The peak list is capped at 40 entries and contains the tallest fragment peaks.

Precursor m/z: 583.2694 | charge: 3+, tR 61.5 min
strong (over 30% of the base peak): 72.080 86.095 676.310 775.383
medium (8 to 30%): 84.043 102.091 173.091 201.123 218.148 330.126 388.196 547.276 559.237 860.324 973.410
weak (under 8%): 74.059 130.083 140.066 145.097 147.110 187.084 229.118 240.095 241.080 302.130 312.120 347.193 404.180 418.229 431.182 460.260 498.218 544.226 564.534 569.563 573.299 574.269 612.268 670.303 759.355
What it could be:
* TAEQEADDIVEEAEAK - very high
Mods: none | Cleavages seen: 11 of 15 | From protein: ATP synthase subunit H (atpH, I3R1C5) | Location: 12-27 | Precursor neutral mass: 1746.786 Da | Order not fixed by the main ion series: T1-A2, Q4-E5, A6-D8
Peak identities: 147.110 y1; 74.059 y1++; 218.148 y2; 347.193 y3; 418.229 y4; 547.276 y5; 676.310 y6; 775.383 y7; 388.196 y7++; 173.091 b2; 302.130 b3; 559.237 b5; 860.324 b8; 973.410 b9; 201.123 y2-NH3; 612.268 b6-H2O; 145.097 a2; 229.118 internal DI; 312.120 internal EEA-H2O; 330.126 internal EEA; 72.080 immonium V; 84.043 immonium E-H2O; 86.095 immonium L/I

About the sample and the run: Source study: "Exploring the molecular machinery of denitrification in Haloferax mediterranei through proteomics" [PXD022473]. Sample: Haloferax mediterranei ATCC 33500. The sample: strain: R-4 (ATCC 33500); material: membrane fraction (detergent micelles); genotype: wild type; treatment: anaerobic with 50 mM nitrate (denitrifying); time: 6 days anaerobic incubation; medium: 20% salt water with 0.5% yeast extract; extract: Triton X-100 solubilised membrane proteins; method: reversed-phase peptide LC, positive ESI QTOF, Auto MS/MS. Proteins were cut into peptides with trypsin. The fragments were produced by CID.